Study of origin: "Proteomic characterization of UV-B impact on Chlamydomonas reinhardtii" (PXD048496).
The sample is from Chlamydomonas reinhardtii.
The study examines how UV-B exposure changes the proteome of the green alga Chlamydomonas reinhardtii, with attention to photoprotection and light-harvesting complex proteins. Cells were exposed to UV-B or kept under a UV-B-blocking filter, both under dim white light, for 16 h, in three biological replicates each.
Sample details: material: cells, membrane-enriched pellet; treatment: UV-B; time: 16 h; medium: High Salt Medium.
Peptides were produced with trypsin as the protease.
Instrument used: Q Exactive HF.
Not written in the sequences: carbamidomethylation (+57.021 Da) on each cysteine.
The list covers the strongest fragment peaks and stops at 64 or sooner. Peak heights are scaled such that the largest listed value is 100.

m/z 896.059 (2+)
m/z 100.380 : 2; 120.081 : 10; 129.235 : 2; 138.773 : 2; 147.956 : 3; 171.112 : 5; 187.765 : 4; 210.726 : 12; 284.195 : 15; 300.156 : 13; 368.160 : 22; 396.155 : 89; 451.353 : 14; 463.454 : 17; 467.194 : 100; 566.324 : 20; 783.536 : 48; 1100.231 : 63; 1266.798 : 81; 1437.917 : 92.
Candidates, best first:
1. VALLGAAGGIGQPLSLLLK	60%
Interpreted peaks: 783.536: y7, 1266.798: y13, 171.112: b2, 284.195: b3